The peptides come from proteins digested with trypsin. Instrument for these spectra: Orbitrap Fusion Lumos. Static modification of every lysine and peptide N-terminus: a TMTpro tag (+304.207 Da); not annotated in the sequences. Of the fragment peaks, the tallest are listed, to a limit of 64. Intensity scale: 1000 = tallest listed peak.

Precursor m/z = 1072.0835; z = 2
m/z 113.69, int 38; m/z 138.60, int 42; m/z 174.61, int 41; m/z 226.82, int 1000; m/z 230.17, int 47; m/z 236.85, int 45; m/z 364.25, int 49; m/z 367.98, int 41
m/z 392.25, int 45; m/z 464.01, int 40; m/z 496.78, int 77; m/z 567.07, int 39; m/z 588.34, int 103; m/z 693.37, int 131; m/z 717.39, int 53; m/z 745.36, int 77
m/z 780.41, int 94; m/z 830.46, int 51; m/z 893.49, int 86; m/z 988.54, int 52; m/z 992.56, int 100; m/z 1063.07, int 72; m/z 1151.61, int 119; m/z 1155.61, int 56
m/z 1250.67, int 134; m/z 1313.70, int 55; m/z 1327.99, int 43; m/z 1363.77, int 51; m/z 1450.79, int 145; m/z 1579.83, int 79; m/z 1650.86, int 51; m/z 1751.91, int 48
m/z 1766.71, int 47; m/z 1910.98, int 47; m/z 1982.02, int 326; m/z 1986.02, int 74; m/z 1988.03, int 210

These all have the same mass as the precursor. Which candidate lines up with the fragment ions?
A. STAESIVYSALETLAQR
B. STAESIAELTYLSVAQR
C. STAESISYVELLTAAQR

STAESIVYSALETLAQR, choice A.

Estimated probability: 0.99
Assignments:
a1	364.25
b1	392.25
y5	588.34
b4	693.37
y6	717.39
b5	780.41
y7	830.46
b6	893.49
y9	988.54
b7	992.56
p-H2O²⁺	1063.07
y10	1151.61
b8	1155.61
y11	1250.67
b10	1313.70
y12	1363.77
y13	1450.79
y14	1579.83
y15	1650.86
y16	1751.91